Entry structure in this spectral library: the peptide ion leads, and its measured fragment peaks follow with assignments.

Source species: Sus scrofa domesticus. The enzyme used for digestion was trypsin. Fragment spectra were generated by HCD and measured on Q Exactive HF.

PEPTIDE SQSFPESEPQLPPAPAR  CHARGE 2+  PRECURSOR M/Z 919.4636
- m/z=104.79, int=0.028
- m/z=105.07, int=0.062
- m/z=105.17, int=0.032
- m/z=126.06, int=0.086
- m/z=136.08, int=0.103
- m/z=175.12, int=0.061, annotation=y1
- m/z=181.06, int=0.050
- m/z=199.07, int=0.086, annotation=b2-NH3
- m/z=199.11, int=0.085, annotation=internal-PE-CO
- m/z=204.09, int=0.067
- m/z=214.49, int=0.050
- m/z=214.51, int=0.035
- m/z=216.10, int=0.394, annotation=b2
- m/z=226.12, int=0.082, annotation=internal-PQ
- m/z=227.10, int=0.095, annotation=internal-PE
- m/z=249.16, int=0.075
- m/z=254.16, int=0.033
- m/z=268.10, int=0.045
- m/z=274.47, int=0.037
- m/z=285.12, int=0.428, annotation=b3-H2O
- m/z=301.44, int=0.036
- m/z=303.13, int=0.191, annotation=b3
- m/z=314.13, int=0.072, annotation=internal-PES
- m/z=330.39, int=0.030
- m/z=339.20, int=0.053, annotation=internal-PQL
- m/z=343.21, int=0.162, annotation=y3
- m/z=369.19, int=0.097
- m/z=397.15, int=0.046
- m/z=402.71, int=0.046
- m/z=404.20, int=0.150
- m/z=425.17, int=0.094
- m/z=432.19, int=0.079, annotation=b4-H2O
- m/z=443.18, int=0.132, annotation=internal-PESE
- m/z=461.22, int=0.098
- m/z=511.30, int=0.080, annotation=y5
- m/z=562.26, int=0.093
- m/z=563.28, int=0.043
- m/z=591.33, int=0.069, annotation=y6-NH3
- m/z=608.35, int=1.000, annotation=y6
- m/z=608.46, int=0.072
- m/z=666.76, int=0.032
- m/z=694.86, int=0.040, annotation=y13^2
- m/z=721.43, int=0.041, annotation=y7
- m/z=734.36, int=0.038
- m/z=763.36, int=0.039
- m/z=781.37, int=0.044
- m/z=874.38, int=0.047
- m/z=891.42, int=0.115
- m/z=901.42, int=0.044
- m/z=910.91, int=0.052
- m/z=946.55, int=0.698, annotation=y9
- m/z=947.54, int=0.148
- m/z=1050.56, int=0.059
- m/z=1075.59, int=0.084, annotation=y10
- m/z=1162.63, int=0.161, annotation=y11
- m/z=1241.55, int=0.041
- m/z=1278.59, int=0.044
- m/z=1291.68, int=0.040, annotation=y12
- m/z=1388.71, int=0.594, annotation=y13
Match confidence: probable, 90%

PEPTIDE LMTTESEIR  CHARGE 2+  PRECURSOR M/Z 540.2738
- m/z=101.11, int=0.052
- m/z=102.05, int=0.082, annotation=Imm-E
- m/z=104.05, int=0.093, annotation=Imm-M
- m/z=110.07, int=0.227
- m/z=120.08, int=0.159
- m/z=129.10, int=0.250
- m/z=130.09, int=0.139
- m/z=136.08, int=0.091
- m/z=141.07, int=0.052
- m/z=141.10, int=0.081
- m/z=147.11, int=0.192
- m/z=159.08, int=0.065
- m/z=159.11, int=0.130
- m/z=169.10, int=0.050
- m/z=169.13, int=0.803
- m/z=171.11, int=0.050
- m/z=173.13, int=0.092
- m/z=175.12, int=0.311, annotation=y1
- m/z=185.09, int=0.076
- m/z=199.11, int=0.051
- m/z=201.09, int=0.049
- m/z=201.12, int=0.082
- m/z=203.12, int=0.201
- m/z=214.10, int=0.096
- m/z=217.12, int=0.061
- m/z=217.14, int=0.646, annotation=a2
- m/z=226.12, int=0.129
- m/z=229.62, int=0.053
- m/z=245.13, int=0.156, annotation=b2
- m/z=251.12, int=0.130
- m/z=271.18, int=0.048, annotation=y2-NH3
- m/z=288.20, int=0.205, annotation=y2
- m/z=301.44, int=0.108
- m/z=301.48, int=0.058
- m/z=311.21, int=0.049
- m/z=357.21, int=0.069
- m/z=374.21, int=0.078
- m/z=375.73, int=0.053
- m/z=384.17, int=0.055
- m/z=402.43, int=0.070
- m/z=441.21, int=0.102
- m/z=458.24, int=0.177
- m/z=469.74, int=0.129
- m/z=474.72, int=0.049, annotation=y8-H2O^2
- m/z=483.23, int=0.053
- m/z=504.28, int=0.230, annotation=y4
- m/z=530.79, int=0.067
- m/z=633.32, int=0.169, annotation=y5
- m/z=673.32, int=0.236
- m/z=682.37, int=0.203
- m/z=687.34, int=0.216
- m/z=709.34, int=0.061
- m/z=709.85, int=0.078
- m/z=710.35, int=0.078
- m/z=734.37, int=0.287, annotation=y6
- m/z=741.35, int=0.221
- m/z=744.36, int=0.159
- m/z=791.40, int=0.061
- m/z=801.38, int=0.161
- m/z=835.41, int=1.000, annotation=y7
- m/z=841.41, int=0.156
- m/z=845.40, int=0.104
- m/z=948.44, int=0.087, annotation=y8-H2O
- m/z=966.46, int=0.182, annotation=y8
Match confidence: confident, 99%

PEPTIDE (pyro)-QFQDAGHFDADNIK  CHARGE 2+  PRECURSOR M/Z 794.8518
- m/z=101.07, int=0.191, annotation=Imm-Q
- m/z=105.07, int=0.257
- m/z=110.07, int=0.487, annotation=Imm-H
- m/z=120.08, int=0.224, annotation=Imm-F
- m/z=129.10, int=0.374, annotation=y1-H2O
- m/z=130.09, int=0.223, annotation=y1-NH3
- m/z=136.08, int=0.127
- m/z=147.11, int=0.449, annotation=y1
- m/z=175.12, int=0.205
- m/z=181.06, int=0.141
- m/z=186.09, int=0.108
- m/z=201.12, int=1.000
- m/z=212.10, int=0.130
- m/z=214.12, int=0.152
- m/z=216.10, int=0.447
- m/z=229.12, int=0.227
- m/z=231.11, int=0.201, annotation=a2
- m/z=244.09, int=0.144, annotation=internal-DAG
- m/z=259.11, int=0.171, annotation=b2
- m/z=260.20, int=0.123, annotation=y2
- m/z=284.16, int=0.108
- m/z=285.16, int=0.224
- m/z=286.14, int=0.341
- m/z=301.11, int=0.145, annotation=internal-ADN
- m/z=301.45, int=0.247
- m/z=313.19, int=0.117
- m/z=357.18, int=0.207
- m/z=387.16, int=0.286, annotation=b3
- m/z=425.22, int=0.112
- m/z=480.23, int=0.220, annotation=y8^2
- m/z=502.19, int=0.210, annotation=b4
- m/z=528.21, int=0.125
- m/z=560.28, int=0.195
- m/z=565.82, int=0.216
- m/z=589.29, int=0.108
- m/z=643.24, int=0.144
- m/z=660.33, int=0.128
- m/z=675.31, int=0.115
- m/z=739.32, int=0.127, annotation=a7
- m/z=760.36, int=0.240
- m/z=761.36, int=0.261
- m/z=762.35, int=0.122
- m/z=767.31, int=0.171, annotation=b7
- m/z=774.39, int=0.117
- m/z=777.38, int=0.132
- m/z=822.40, int=0.252, annotation=y7
- m/z=871.43, int=0.241
- m/z=872.45, int=0.345
- m/z=873.43, int=0.194
- m/z=914.37, int=0.102, annotation=b8
- m/z=972.48, int=0.114
- m/z=973.48, int=0.262
- m/z=1016.48, int=0.211, annotation=y9
- m/z=1029.40, int=0.212, annotation=b9
- m/z=1072.56, int=0.109
- m/z=1089.56, int=0.152
- m/z=1090.55, int=0.286
- m/z=1187.59, int=0.122
- m/z=1202.56, int=0.115, annotation=y11
- m/z=1204.59, int=0.136
- m/z=1215.46, int=0.257, annotation=b11
- m/z=1329.50, int=0.314, annotation=b12
- m/z=1473.69, int=0.139
- m/z=1474.72, int=0.117
Match confidence: confident, 99%

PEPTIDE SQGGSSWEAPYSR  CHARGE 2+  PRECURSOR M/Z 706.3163
- m/z=105.07, int=0.313
- m/z=109.45, int=0.164
- m/z=110.07, int=0.336
- m/z=129.10, int=0.348
- m/z=129.40, int=0.153
- m/z=129.46, int=0.154
- m/z=136.08, int=0.195, annotation=Imm-Y
- m/z=175.12, int=0.358, annotation=y1
- m/z=181.06, int=0.224
- m/z=202.09, int=0.176
- m/z=216.10, int=0.436, annotation=b2
- m/z=301.45, int=0.547
- m/z=313.11, int=0.163, annotation=b4-NH3
- m/z=402.53, int=0.213
- m/z=522.27, int=0.640, annotation=y4
- m/z=593.30, int=0.506, annotation=y5
- m/z=722.35, int=0.443, annotation=y6
- m/z=827.75, int=0.161
- m/z=908.42, int=0.365, annotation=y7
- m/z=995.46, int=0.335, annotation=y8
- m/z=1139.54, int=0.218
- m/z=1196.53, int=1.000, annotation=y11
Match confidence: confident, 99%

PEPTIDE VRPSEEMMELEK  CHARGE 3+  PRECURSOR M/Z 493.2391
- m/z=102.06, int=0.372, annotation=Imm-E
- m/z=104.05, int=0.650, annotation=Imm-M
- m/z=110.07, int=0.128
- m/z=120.08, int=0.315, annotation=b2-NH3^2
- m/z=129.10, int=0.345, annotation=y1-H2O
- m/z=130.09, int=0.210, annotation=y1-NH3
- m/z=132.76, int=0.059
- m/z=136.07, int=0.086
- m/z=147.11, int=0.453, annotation=y1
- m/z=157.10, int=0.080
- m/z=197.13, int=0.116
- m/z=210.19, int=0.066
- m/z=214.45, int=0.148
- m/z=215.14, int=0.123, annotation=internal-EL-CO
- m/z=233.09, int=0.084, annotation=internal-EM-CO
- m/z=239.15, int=0.746, annotation=b2-NH3
- m/z=240.13, int=0.079
- m/z=243.13, int=0.125, annotation=internal-EL
- m/z=253.17, int=0.092
- m/z=256.18, int=0.242, annotation=b2
- m/z=258.14, int=0.307, annotation=y2-H2O
- m/z=261.09, int=0.360, annotation=internal-EM
- m/z=263.09, int=0.096, annotation=internal-MM
- m/z=270.19, int=0.167
- m/z=271.16, int=0.074
- m/z=276.15, int=0.329, annotation=y2
- m/z=294.18, int=0.088
- m/z=301.47, int=0.112
- m/z=369.26, int=0.067
- m/z=374.17, int=0.066, annotation=internal-MEL
- m/z=381.18, int=0.431
- m/z=389.24, int=0.334, annotation=y3
- m/z=392.13, int=0.110, annotation=internal-EMM
- m/z=402.89, int=0.096
- m/z=402.94, int=0.099
- m/z=422.25, int=0.138, annotation=b4-H2O
- m/z=440.26, int=0.153, annotation=b4
- m/z=478.24, int=0.139
- m/z=500.27, int=0.216, annotation=y4-H2O
- m/z=518.28, int=0.281, annotation=y4
- m/z=541.31, int=0.262, annotation=a5
- m/z=549.31, int=0.085
- m/z=569.30, int=0.523, annotation=b5
- m/z=577.30, int=0.139
- m/z=604.34, int=0.082
- m/z=615.14, int=0.073
- m/z=649.32, int=0.557, annotation=y5
- m/z=670.35, int=0.276, annotation=a6
- m/z=691.35, int=0.139
- m/z=698.35, int=1.000, annotation=b6
- m/z=780.36, int=0.246, annotation=y6
- m/z=801.39, int=0.098, annotation=a7
- m/z=828.36, int=0.074
- m/z=829.39, int=0.190, annotation=b7
- m/z=1043.72, int=0.074
- m/z=1054.30, int=0.069
Match confidence: confident, 99%